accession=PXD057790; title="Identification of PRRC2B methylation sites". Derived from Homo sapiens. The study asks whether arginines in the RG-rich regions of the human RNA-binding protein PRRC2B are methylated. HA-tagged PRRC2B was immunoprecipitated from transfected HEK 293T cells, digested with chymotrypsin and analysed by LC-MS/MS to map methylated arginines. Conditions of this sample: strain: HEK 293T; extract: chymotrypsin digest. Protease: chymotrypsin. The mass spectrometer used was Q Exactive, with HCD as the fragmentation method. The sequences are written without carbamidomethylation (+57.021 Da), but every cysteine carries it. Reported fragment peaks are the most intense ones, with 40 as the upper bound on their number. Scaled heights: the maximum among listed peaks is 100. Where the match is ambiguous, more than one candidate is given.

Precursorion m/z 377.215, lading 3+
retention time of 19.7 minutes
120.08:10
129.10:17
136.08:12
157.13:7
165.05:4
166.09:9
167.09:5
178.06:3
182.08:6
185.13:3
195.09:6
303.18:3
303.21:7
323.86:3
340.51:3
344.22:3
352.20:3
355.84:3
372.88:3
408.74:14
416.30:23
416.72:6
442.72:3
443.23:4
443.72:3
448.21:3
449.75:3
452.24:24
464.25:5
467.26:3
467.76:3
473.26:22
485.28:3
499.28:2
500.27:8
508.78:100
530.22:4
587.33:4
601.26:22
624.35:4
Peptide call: IAEERDKRL, high, 99%
Modifications: none; Calculated monoisotopic mass: 1128.6251 Da; Share of listed intensity explained: 51%; Cleavages seen: 5 of 8; Specificity: one end was not made by the enzyme
Fragment assignments:
| m/z | ion |
|---|---|
| 157.13 | a2+ |
| 185.13 | b2+ |
| 344.22 | y5++ |
| 408.74 | y6++ |
| 416.30 | y3+ |
| 464.25 | y7-H2O++ |
| 473.26 | y7++ |
| 500.27 | y8-NH3++ |
| 508.78 | y8++ |
| 530.22 | internal EERD |